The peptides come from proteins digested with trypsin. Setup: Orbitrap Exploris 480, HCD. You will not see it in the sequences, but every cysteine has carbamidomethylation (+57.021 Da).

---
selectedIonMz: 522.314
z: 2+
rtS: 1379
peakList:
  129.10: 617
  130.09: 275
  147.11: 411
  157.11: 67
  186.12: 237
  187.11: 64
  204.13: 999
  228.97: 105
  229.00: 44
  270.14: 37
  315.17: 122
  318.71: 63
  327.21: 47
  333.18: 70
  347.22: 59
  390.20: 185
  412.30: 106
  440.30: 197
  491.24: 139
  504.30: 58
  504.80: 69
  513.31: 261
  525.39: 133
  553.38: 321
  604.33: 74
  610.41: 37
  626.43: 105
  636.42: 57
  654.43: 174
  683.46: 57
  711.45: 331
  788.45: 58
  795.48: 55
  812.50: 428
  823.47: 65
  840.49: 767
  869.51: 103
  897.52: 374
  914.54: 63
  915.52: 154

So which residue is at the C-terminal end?
Residue: lysine (K).

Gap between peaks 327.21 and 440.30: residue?
They sit 113.09 apart, and that matches leucine or isoleucine (L/I) (residue mass 113.08).

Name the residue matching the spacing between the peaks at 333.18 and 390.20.
Spacing 57.02 -> glycine (G), residue mass 57.02.

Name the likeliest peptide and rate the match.
RVAILTGEGK (confidence 99%)

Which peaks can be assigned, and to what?
y1-18	129.10
y1-17	130.09
y1	147.11
y2-18	186.12
y2-17	187.11
y2	204.13
y3-18	315.17
b6-18^2+	318.71
b3	327.21
y3	333.18
b7-18^2+	347.22
y4	390.20
a4	412.30
b4	440.30
y5	491.24
prec-18^2+	513.31
a5	525.39
b5	553.38
y6	604.33
a6	626.43
b6-18	636.42
b6	654.43
b7	711.45
y8	788.45
a8	812.50
b8-17	823.47
b8	840.49
y9-18	869.51
b9	897.52

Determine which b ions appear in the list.
b3, b4, b5, b6, b7, b8 and b9.

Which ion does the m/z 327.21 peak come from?
That peak, m/z 327.21, is b3: the first 3 residues (RVA), charge 1+.

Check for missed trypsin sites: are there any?
1 missed, following R1.